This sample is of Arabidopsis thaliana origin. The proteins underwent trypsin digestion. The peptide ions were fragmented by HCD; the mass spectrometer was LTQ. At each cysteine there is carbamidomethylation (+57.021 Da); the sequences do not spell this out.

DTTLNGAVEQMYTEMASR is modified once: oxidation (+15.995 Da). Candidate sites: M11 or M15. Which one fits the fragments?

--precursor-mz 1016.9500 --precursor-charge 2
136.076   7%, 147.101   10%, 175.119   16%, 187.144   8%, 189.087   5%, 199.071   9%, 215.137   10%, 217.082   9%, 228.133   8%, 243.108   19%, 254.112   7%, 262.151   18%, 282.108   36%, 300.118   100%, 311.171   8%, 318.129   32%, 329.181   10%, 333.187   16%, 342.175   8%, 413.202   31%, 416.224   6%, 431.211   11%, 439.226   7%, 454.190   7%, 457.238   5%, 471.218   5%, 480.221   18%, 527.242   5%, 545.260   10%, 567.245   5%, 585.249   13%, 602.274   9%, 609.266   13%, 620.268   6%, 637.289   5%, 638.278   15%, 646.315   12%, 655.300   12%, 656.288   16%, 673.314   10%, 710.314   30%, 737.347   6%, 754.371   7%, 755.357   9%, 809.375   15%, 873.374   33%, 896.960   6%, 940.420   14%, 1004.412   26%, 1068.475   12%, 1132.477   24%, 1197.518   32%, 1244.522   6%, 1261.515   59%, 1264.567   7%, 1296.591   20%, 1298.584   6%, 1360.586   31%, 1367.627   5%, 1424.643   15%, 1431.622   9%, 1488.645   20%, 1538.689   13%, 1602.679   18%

Assigned site M15: DTTLNGAVEQMYTEM[+15.9949]ASR. The signal assigned to y4 at 480.221, y6 at 710.314 and y7 at 873.374 is compatible with M15 and not with M11.

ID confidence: 99%
Annotated peaks:
175.119 → y1
262.151 → y2
333.187 → y3
480.221 → y4
609.266 → y5
710.314 → y6
873.374 → y7
1004.412 → y8
1132.477 → y9
1261.515 → y10
1360.586 → y11
1431.622 → y12
1488.645 → y13
1602.679 → y14
217.082 → b2
318.129 → b3
431.211 → b4
545.260 → b5
602.274 → b6
673.314 → b7
1424.643 → b13
416.224 → y4-64
646.315 → y6-64
809.375 → y7-64
940.420 → y8-64
1068.475 → y9-64
1197.518 → y10-64
1296.591 → y11-64
1367.627 → y12-64
1538.689 → y14-64
199.071 → b2-18
300.118 → b3-18
413.202 → b4-18
527.242 → b5-18
585.249 → b6-17
655.300 → b7-18
656.288 → b7-17
754.371 → b8-18
755.357 → b8-17
189.087 → a2
187.144 → TL-28 internal
215.137 → TL internal
228.133 → LN internal
243.108 → NGA internal
311.171 → TLN-18 internal
329.181 → TLN internal
342.175 → NGAV internal
136.076 → immonium Y